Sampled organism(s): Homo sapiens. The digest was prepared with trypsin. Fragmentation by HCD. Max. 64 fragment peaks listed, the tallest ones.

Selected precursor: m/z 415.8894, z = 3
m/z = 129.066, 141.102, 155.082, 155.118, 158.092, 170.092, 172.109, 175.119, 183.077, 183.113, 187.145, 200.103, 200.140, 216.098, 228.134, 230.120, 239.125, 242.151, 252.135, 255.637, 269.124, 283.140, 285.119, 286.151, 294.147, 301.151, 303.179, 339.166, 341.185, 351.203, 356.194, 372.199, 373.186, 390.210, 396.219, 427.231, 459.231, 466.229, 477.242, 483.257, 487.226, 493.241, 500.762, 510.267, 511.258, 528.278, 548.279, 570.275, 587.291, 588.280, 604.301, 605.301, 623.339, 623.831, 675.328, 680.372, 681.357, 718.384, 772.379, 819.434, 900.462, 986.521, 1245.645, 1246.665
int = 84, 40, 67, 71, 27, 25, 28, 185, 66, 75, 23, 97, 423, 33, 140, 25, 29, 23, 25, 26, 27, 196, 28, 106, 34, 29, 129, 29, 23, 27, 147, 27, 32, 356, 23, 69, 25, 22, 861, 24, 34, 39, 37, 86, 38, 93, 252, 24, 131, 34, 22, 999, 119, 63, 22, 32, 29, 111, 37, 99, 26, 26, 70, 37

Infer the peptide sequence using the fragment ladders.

For the precursor at m/z 415.8894 in charge state 3+, the neutral mass is 1244.646 Da.

Starting from water plus a proton (19.018), the y series reads from the C-terminus:
y1 175.119: +156.101 = R
y2 303.179: +128.060 = Q
y3 390.210: +87.031 = S
y4 477.242: +87.032 = S
y5 548.279: +71.037 = A
y6 605.301: +57.022 = G
y7 718.384: +113.083 = L/I
y8 819.434: +101.050 = T
Remainder from the last y ion to MH+: 426.22 = an unread stretch

b ladder, read from the N-terminal end, beginning with a proton (1.007):
b2 228.134: +227.127 = possibly A + R, or L/I + N, or Q + V
b3 356.194: +128.060 = Q
b4 427.231: +71.037 = A
b5 528.278: +101.047 = T

Together the steps give (227.127 Da)QATLGASSQR, with each open stretch written as its mass. L = Leu or Ile.

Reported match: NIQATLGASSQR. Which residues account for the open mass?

NI accounts for the 227.127 gap (calc. 227.127).
The whole peptide comes to 1244.647 Da, against 1244.646 measured.

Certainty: 99%
Annotated peaks: 129.066 -> int GA | 158.092 -> y1-NH3+ | 172.109 -> int QA-CO | 175.119 -> y1+ | 200.103 -> int QA | 200.140 -> a2+ | 216.098 -> int SQ | 228.134 -> b2+ | 230.120 -> y4-H2O++ | 239.125 -> y4++ | 242.151 -> int IQ | 283.140 -> int QAT-H2O | 286.151 -> y2-NH3+ | 294.147 -> y6-H2O++ | 301.151 -> int QAT | 303.179 -> y2+ | 339.166 -> b3-NH3+ | 356.194 -> b3+ | 372.199 -> y3-H2O+ | 373.186 -> y3-NH3+ | 390.210 -> y3+ | 427.231 -> b4+ | 459.231 -> y4-H2O+ | 477.242 -> y4+ | 500.762 -> y10-H2O++ | 510.267 -> b5-H2O+ | 528.278 -> b5+ | 548.279 -> y5+ | 587.291 -> y6-H2O+ | 588.280 -> y6-NH3+ | 605.301 -> y6+ | 680.372 -> b7-H2O+ | 681.357 -> b7-NH3+ | 718.384 -> y7+ | 819.434 -> y8+